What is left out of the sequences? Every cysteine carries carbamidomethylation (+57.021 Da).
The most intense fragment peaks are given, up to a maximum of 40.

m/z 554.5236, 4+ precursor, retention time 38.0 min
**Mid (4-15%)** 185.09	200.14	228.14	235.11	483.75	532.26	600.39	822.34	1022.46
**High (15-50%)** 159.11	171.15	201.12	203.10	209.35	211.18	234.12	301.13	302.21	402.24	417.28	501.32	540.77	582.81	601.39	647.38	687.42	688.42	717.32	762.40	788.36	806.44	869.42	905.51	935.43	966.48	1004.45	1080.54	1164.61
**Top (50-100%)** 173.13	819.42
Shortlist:
#1 SLYHSEAFSINFGDTEAAKK: very strong, 99%
Mods: none
Calculated monoisotopic mass: 2214.0593 Da
Mass error: +2.7 ppm
Peak identities: 173.13 a2 | 200.14 AK internal | 201.12 b2 | 228.14 IN internal | 235.11 FS internal | 301.13 YH internal | 417.28 y4 | 483.75 y9²⁺ | 532.26 y10-NH3²⁺ | 540.77 y10²⁺ | 647.38 y6 | 717.32 b6 | 762.40 y7 | 788.36 b7 | 819.42 y8 | 935.43 b8 | 966.48 y9 | 1004.45 b9-H2O | 1022.46 b9 | 1080.54 y10
Likely interfering peptide: MSCAEDYLSVVLNR [z=3] - 402.24 y3 | 501.32 y4 | 600.39 y5 | 687.42 y6

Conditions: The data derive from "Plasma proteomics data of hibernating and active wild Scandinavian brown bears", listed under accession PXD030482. In terms of species, the sample is from Ursus arctos arctos. The sample: material: blood plasma (EDTA); extract: 50K MWCO filter permeate. Proteins were digested with trypsin. Peptides were fragmented with HCD and the spectra were recorded on Q Exactive HF.